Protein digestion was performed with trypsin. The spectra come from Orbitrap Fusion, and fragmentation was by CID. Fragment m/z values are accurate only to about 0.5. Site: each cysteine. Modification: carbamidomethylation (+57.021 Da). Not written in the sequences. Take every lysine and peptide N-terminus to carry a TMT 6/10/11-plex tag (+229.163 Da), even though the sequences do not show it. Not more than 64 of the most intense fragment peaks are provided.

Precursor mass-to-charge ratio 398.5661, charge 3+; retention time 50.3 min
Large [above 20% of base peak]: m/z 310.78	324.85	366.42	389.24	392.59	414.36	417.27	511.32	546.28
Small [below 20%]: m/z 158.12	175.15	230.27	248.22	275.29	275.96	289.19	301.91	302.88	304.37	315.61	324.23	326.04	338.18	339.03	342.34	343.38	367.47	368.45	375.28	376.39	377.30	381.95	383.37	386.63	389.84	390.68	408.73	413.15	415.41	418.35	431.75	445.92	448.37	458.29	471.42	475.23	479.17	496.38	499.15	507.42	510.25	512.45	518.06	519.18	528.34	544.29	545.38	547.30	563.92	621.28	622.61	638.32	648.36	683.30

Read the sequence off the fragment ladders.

Precursor: m/z 398.5661; charge: 3+; neutral mass: 1192.676 Da.

y ladder from the C-terminus, baseline water + proton = 19.018:
y1 175.15: +156.13 = R
y3 417.27: +242.12 = maybe E + L/I, or N + Q; order not shown
y4 546.28: +129.01 = E
y5 683.30: +137.02 = H
From the last y ion to the intact peptide (MH+): 510.38 = an unresolved gap

Here is the b series, read from the N-terminus and starting from a proton (1.007):
b1 343.38: +342.37 = L/I with the terminal +229.16
b2 414.36: +70.98 = A
b3 511.32: +96.96 = P
b4 648.36: +137.04 = H

Reading, N- to C-terminus: LAPHE[gap 242.12]R (unresolved stretches are given as masses). L stands for leucine or isoleucine, which have the same mass.

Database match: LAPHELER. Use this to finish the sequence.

LE accounts for the 242.12 gap (calc. 242.127).
Its calculated mass is 1192.677 Da, and the precursor gives 1192.676.

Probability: 99%
Annotation: 175.15: y1; 417.27: y3; 546.28: y4; 683.30: y5; 342.34: y5^2; 390.68: y6^2; 343.38: b1; 414.36: b2; 511.32: b3; 648.36: b4; 324.85: b4^2; 389.24: b5^2; 445.92: b6^2; 510.25: b7^2; 158.12: y1-NH3; 392.59: parent-H2O^3; 415.41: b2 M+1; 418.35: y3 M+1; 512.45: b3 M+1; 547.30: y4 M+1